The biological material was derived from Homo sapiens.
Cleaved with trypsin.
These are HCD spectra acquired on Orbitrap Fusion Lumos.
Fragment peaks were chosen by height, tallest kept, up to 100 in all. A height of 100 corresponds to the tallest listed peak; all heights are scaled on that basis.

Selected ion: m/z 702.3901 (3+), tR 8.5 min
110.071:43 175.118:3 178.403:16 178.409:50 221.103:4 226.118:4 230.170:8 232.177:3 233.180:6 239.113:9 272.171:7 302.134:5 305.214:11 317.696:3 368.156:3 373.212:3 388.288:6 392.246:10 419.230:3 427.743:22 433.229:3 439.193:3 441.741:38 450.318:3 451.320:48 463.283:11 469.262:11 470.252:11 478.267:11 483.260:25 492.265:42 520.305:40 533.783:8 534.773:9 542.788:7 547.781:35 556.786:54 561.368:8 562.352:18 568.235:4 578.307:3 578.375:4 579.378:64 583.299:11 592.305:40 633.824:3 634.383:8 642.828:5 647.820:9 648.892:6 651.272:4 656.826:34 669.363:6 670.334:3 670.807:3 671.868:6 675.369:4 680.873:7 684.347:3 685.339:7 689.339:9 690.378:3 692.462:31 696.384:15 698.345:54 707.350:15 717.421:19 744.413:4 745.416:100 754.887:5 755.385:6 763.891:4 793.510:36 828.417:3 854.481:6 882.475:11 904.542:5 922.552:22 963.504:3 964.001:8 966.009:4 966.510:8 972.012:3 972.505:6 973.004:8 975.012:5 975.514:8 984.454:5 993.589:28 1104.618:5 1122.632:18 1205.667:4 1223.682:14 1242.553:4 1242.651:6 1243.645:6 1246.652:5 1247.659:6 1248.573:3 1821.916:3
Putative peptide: (tmtpro)-SAGPQHTEAETIQK(tmtpro)
How sure: almost certain, 99%
Theoretical neutral mass: 2104.1410 Da; Matched intensity: 73%; Cleavages seen: 12 of 13; Specificity: one end was not made by the enzyme
Fragment annotation: 451.32 = y1 +K(tmtpro) | 579.38 = y2 +Q | 692.46 = y3 +I | 793.51 = y4 +T | 922.55 = y5 +E | 993.59 = y6 +A | 1122.63 = y7 +E | 1223.68 = y8 +T | 680.87 = y9 2+ +H | 392.25 = b1 +(tmtpro)-S | 463.28 = b2 +A | 520.31 = b3 +G | 745.42 = b5 +PQ | 882.48 = b6 +H | 441.74 = b6 2+ | 492.27 = b7 2+ +T | 556.79 = b8 2+ +E | 592.31 = b9 2+ +A | 656.83 = b10 2+ +E | 707.35 = b11 2+ +T | 763.89 = b12 2+ +I | 561.37 = y2-H2O | 562.35 = y2-NH3 | 904.54 = y5-H2O | 1104.62 = y7-H2O | 1205.67 = y8-H2O | 671.87 = y9-H2O 2+ | 433.23 = b6-NH3 2+ | 483.26 = b7-H2O 2+ | 547.78 = b8-H2O 2+ | 583.30 = b9-H2O 2+ | 647.82 = b10-H2O 2+ | 698.35 = b11-H2O 2+ | 754.89 = b12-H2O 2+ | 755.39 = b12-NH3 2+ | 717.42 = a5 | 854.48 = a6 | 696.38 = precursor-H2O 3+ | 221.10 = HT-H2O internal | 226.12 = PQ internal | 239.11 = HT internal | 302.13 = TEA internal | 368.16 = HTE internal | 439.19 = HTEA internal | 110.07 = H immonium | 305.21 = tag ion